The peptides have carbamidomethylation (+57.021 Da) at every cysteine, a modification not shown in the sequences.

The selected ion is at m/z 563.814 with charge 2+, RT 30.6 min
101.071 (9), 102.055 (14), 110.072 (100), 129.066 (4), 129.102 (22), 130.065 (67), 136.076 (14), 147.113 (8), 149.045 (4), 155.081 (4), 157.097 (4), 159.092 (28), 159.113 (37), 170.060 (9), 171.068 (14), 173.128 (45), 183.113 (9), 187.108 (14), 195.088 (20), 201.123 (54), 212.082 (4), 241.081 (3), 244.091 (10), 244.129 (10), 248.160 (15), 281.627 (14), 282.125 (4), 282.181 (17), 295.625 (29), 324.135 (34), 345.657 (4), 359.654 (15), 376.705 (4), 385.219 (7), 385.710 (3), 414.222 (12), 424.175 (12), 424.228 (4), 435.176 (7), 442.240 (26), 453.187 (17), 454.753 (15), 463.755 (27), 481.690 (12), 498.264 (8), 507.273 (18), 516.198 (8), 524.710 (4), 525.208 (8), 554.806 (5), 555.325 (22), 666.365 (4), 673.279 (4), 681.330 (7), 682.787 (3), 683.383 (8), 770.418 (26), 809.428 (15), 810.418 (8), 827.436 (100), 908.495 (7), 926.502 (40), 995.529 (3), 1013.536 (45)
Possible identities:
1. ISVGSQIGHTK (confidence 0.99)
Chemical formula: C48H83N15O16
From protein: Laminin subunit alpha 5 (LAMA5, A0ABI7WF80)
Taxon: Felis catus
Measured neutral mass: 1125.613 Da
Ion assignments: imm. Q (101.07); imm. H (110.07); y(1)-H2O (129.10); y(1) (147.11); int VG (157.10); int SV-CO (159.11); a(2) (173.13); b(2)-H2O (183.11); int SV (187.11); int GH (195.09); b(2) (201.12); int SVG (244.13); y(2) (248.16); b(3)-H2O (282.18); y(7)-H2O^2+ (376.71); y(3) (385.22); y(7)^2+ (385.71); y(8)^2+ (414.22); y(4)-H2O (424.23); y(4) (442.24); y(9)-H2O^2+ (454.75); y(9)^2+ (463.76); y(10)-H2O^2+ (498.26); y(10)^2+ (507.27); parent-H2O^2+ (554.81); y(5) (555.33); y(6) (683.38); y(7) (770.42); y(8)-H2O (809.43); y(8) (827.44); y(9)-H2O (908.50); y(9) (926.50); y(10)-H2O (995.53); y(10) (1013.54)

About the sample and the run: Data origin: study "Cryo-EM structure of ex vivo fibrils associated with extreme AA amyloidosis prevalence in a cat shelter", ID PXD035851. Sample from Felis catus. AA amyloid fibrils were extracted post-mortem from the kidney of a domestic short hair cat that died of renal failure in a shelter with high AA amyloidosis prevalence. The fibril extract was analysed by cryo-EM for structure and by LC-MS/MS to identify the fibril protein (serum amyloid A). There is a single proteomics run and no comparison groups. Sample conditions: strain: domestic short hair; material: kidney; health: AA amyloidosis with renal failure; setting: animal shelter. Protease for the digest: trypsin. Spectra were acquired by HCD fragmentation; the instrument was Q Exactive.